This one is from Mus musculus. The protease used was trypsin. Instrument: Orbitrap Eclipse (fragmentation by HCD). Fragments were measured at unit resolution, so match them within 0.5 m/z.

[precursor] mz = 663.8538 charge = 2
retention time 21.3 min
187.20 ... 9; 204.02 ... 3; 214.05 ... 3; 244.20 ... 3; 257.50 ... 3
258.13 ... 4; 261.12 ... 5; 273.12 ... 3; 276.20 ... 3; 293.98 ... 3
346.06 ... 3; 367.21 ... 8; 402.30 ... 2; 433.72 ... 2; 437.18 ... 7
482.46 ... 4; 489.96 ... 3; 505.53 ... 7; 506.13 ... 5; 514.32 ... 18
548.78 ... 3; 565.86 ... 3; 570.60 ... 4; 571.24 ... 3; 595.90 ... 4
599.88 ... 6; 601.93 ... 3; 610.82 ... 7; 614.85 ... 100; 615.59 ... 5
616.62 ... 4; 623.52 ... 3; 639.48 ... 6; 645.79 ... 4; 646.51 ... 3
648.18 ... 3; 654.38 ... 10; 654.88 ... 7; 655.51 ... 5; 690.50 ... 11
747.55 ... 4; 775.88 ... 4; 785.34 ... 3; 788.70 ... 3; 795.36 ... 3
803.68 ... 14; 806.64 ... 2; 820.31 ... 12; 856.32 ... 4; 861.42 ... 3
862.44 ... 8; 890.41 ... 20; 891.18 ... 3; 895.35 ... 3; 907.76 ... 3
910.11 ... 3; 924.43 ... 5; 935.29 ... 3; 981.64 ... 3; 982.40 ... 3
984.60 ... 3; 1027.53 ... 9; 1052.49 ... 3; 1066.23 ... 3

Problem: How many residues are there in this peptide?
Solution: The peptide is 13 residues long.

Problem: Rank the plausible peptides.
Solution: SVIHSLGSAEAQK
Confidence in the match: almost certain, 99%
Alternatives: none

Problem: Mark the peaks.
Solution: 690.50 [y7]; 803.68 [y8]; 890.41 [y9]; 1027.53 [y10]; 514.32 [y10²⁺]; 187.20 [b2]; 981.64 [b10]; 1052.49 [b11]

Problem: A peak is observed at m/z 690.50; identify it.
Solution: It is y7 at m/z 690.50: the last 7 residues (GSAEAQK), charge 1+.

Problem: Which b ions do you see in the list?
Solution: b2, b10 and b11.